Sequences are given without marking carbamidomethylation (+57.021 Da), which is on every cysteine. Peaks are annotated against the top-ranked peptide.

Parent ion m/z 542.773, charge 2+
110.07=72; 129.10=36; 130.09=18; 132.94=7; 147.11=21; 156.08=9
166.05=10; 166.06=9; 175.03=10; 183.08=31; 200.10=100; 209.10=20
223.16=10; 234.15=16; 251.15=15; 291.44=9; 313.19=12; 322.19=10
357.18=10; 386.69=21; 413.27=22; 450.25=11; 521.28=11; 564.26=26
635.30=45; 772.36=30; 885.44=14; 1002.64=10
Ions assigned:
147.11 y1 +K
234.15 y2 +S
564.26 y5 +SEN
635.30 y6 +A
772.36 y7 +H
386.69 y7^2
885.44 y8 +I
200.10 b2 +AQ
313.19 b3 +I
450.25 b4 +H
521.28 b5 +A
129.10 y1-18
130.09 y1-17
183.08 b2-17
209.10 HA internal
223.16 IH-28 internal
251.15 IH internal
322.19 IHA internal
110.07 immonium H
Proposed peptides:
  AQIHASENSK [99%]
Modifications: none
Theoretical neutral mass: 1083.5309 Da
Share of listed intensity explained: 84%
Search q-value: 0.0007
Source protein: Gamma carbonic anhydrase 2, mitochondrial (GAMMACA2, Q9C6B3)
Species: Arabidopsis thaliana
Observed mass: 1083.531 Da
Termini: one end was not made by the enzyme

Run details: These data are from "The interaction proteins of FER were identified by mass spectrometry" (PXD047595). The sample was taken from Arabidopsis thaliana. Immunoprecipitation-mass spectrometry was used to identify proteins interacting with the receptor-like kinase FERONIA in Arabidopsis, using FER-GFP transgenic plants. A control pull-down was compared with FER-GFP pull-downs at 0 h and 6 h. Experimental condition: genotype: FER-GFP transgenic; treatment: FER-GFP pull-down. Proteins were proteolysed with trypsin. MS2 spectra: HCD, acquired on Q Exactive Plus.